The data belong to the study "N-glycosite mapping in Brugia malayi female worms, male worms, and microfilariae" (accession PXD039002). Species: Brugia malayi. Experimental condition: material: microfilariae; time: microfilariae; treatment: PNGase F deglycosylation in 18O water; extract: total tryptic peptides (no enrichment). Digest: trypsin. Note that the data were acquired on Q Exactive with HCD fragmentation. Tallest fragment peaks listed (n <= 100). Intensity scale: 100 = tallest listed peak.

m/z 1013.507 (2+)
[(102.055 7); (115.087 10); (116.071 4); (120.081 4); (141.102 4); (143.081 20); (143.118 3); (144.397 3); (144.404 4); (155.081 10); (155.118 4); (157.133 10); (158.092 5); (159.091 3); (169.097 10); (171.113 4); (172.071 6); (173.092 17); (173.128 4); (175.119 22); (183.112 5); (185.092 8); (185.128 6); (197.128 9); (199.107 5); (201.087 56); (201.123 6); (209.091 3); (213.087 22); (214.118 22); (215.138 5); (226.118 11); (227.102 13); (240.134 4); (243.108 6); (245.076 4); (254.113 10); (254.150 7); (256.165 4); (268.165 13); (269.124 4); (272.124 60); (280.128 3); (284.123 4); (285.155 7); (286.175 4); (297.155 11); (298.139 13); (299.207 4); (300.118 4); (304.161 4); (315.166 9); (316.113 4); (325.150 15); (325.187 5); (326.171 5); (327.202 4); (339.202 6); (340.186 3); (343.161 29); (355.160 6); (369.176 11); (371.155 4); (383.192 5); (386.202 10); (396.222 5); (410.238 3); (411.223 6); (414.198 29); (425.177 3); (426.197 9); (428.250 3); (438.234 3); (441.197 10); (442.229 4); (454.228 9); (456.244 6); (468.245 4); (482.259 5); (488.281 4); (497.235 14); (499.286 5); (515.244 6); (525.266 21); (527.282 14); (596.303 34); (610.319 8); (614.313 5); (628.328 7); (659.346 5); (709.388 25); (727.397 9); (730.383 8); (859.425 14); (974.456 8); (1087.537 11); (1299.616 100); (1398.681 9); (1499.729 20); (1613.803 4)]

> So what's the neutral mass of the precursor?
2024.999 Da = 2 × (m/z − 1.00728).

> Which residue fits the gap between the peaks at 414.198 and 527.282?
Gap of 113.084 observed, consistent with residue mass 113.084 for leucine or isoleucine (L/I).

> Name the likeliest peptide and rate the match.
AEAAAITVPDIDEAGNAIER
Confidence: very high, 99%

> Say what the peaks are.
imm(E) = 102.055 | internal AA-CO = 115.087 | internal AA = 143.081 | internal AI-CO = 157.133 | y(1)-NH3 = 158.092 | internal GN = 172.071 | a(2) = 173.092 | internal TV-CO = 173.128 | y(1) = 175.119 | internal TV-H2O = 183.112 | internal PD-CO = 185.092 | internal AI = 185.128 | internal VP = 197.128 | b(2) = 201.087 | internal TV = 201.123 | internal PD = 213.087 | internal AAA = 214.118 | internal IT = 215.138 | internal AGN = 243.108 | internal DE = 245.076 | b(3)-H2O = 254.113 | internal AAI = 256.165 | internal AIT-H2O = 268.165 | b(3) = 272.124 | internal AIT = 286.175 | y(2) = 304.161 | a(4) = 315.166 | internal DEA = 316.113 | b(4)-H2O = 325.150 | internal PDI = 326.171 | internal AAAI = 327.202 | b(4) = 343.161 | a(5) = 386.202 | b(5) = 414.198 | internal PDID = 441.197 | y(4) = 488.281 | a(6) = 499.286 | b(6) = 527.282 | b(7)-H2O = 610.319 | b(7) = 628.328 | y(6) = 659.346 | b(8)-H2O = 709.388 | b(8) = 727.397 | y(7) = 730.383 | y(8) = 859.425 | y(9) = 974.456 | y(10) = 1087.537 | y(12) = 1299.616 | y(13) = 1398.681 | y(14) = 1499.729

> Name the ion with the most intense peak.
The annotation at m/z 1299.616 is y(12), which stands for the last 12 residues (PDIDEAGNAIER), charge 1+.